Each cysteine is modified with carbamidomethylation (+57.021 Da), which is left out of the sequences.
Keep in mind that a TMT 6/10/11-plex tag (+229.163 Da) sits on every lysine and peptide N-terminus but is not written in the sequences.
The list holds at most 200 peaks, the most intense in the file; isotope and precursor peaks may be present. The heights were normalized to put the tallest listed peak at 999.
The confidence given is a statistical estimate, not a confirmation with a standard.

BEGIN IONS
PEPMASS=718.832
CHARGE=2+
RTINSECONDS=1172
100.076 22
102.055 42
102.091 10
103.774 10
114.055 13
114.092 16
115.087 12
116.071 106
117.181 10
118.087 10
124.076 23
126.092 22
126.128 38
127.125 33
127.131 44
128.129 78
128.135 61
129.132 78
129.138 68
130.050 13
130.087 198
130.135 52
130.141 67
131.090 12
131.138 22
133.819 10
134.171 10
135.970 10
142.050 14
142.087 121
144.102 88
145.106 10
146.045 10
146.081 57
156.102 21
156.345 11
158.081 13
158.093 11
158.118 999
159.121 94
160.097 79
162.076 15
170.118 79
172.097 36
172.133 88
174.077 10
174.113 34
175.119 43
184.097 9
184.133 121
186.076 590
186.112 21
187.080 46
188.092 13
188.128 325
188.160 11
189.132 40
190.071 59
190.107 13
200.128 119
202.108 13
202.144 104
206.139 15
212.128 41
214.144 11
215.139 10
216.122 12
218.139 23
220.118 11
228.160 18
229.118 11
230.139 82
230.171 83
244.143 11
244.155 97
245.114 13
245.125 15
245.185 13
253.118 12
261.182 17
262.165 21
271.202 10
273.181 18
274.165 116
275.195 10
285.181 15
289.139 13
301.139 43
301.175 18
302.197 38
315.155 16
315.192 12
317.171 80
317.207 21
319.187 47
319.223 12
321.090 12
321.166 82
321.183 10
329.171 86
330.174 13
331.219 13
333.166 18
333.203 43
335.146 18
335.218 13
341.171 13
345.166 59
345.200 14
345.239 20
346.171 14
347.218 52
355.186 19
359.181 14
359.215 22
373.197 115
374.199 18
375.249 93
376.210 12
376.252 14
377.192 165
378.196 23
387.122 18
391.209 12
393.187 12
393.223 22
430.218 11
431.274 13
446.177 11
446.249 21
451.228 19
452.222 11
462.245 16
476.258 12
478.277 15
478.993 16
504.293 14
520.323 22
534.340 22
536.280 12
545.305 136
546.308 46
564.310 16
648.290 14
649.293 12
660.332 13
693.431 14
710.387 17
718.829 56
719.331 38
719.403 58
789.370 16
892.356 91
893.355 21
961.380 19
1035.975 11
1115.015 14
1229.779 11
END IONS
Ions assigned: y1 +R (175.119) | y5 (545.305) | y6 +D (660.332) | y7 +E (789.370) | b1 +E (359.215) | b3 +CE (648.290) | b5 +ED (892.356) | y1-NH3 (158.093) | y2-H2O (244.143) | y2-NH3 (245.125) | b6-H2O (961.380) | a1 (331.219) | parent^2+ (718.829) | immonium E (102.055) | intact tag (230.171) | reporter (126.128) | reporter (127.125) | reporter (127.131) | reporter (128.129) | reporter (128.135) | reporter (129.132) | reporter (129.138) | reporter (130.135) | reporter (130.141) | reporter (131.138) | y5 isotope (546.308) | parent^2+ isotope (719.331) | b5 isotope (893.355)
Proposed peptide: ECEEDSPVSR
Estimated confidence: 90%
PTMs: only the fixed ones | Elemental formula: C54[13C]4H94N15[15N]O24S | Explained intensity: 17% | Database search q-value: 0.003 | Observed mass: 1435.649 Da

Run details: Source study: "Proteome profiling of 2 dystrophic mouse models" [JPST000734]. The origin of the sample is Mus musculus. Digested with trypsin. Instrument = Q Exactive; fragmentation = HCD.